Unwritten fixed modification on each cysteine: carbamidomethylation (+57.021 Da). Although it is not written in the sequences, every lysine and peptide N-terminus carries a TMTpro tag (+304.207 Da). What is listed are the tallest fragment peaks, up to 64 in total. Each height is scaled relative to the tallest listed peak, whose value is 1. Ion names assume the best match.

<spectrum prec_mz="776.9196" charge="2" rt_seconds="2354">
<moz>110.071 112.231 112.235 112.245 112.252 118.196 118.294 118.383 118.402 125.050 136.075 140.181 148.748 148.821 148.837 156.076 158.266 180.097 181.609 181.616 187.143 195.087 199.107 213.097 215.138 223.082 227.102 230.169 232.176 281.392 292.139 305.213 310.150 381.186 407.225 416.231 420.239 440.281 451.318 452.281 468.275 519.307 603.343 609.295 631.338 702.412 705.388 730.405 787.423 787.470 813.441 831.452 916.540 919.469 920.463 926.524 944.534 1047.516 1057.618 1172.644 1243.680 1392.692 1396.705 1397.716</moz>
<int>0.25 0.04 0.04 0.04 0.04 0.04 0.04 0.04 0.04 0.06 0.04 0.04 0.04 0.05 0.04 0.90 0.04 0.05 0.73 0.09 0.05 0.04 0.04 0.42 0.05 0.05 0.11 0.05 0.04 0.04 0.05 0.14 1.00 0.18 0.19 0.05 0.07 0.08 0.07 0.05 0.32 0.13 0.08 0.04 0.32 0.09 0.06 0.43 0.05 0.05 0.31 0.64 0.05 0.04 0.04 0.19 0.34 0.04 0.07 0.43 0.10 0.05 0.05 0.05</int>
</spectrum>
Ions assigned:
- 110.071: imm. H
- 136.075: imm. Y
- 156.076: y1
- 187.143: int TI-CO
- 195.087: y2-H2O
- 213.097: y2
- 215.138: int TI
- 292.139: y3-H2O
- 305.213: intact tag
- 310.150: y3
- 381.186: y4
- 440.281: a1
- 468.275: b1
- 603.343: a2
- 609.295: y6
- 631.338: b2
- 702.412: a3
- 730.405: b3
- 813.441: b4-H2O
- 831.452: b4
- 916.540: a5
- 926.524: b5-H2O
- 944.534: b5
- 1057.618: b6
- 1172.644: b7
- 1243.680: b8
Peptide: YYVTIIDAPGH, very high
Modified residues: only the fixed ones
Elemental formula: C67[13C]7H110N14[15N]2O20
Monoisotopic mass: 1551.8258 Da
Error: -0.7 ppm
Matched intensity: 71%
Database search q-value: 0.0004
Measured neutral mass: 1551.825 Da
Peptide ends: one end was not made by the enzyme

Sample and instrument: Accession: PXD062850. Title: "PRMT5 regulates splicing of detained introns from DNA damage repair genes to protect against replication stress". The sample was obtained from Homo sapiens. Experimental condition: material: Merkel cell carcinoma cells. Protease for the digest: trypsin. For these measurements the instrument was Orbitrap Eclipse and fragmentation was done by HCD.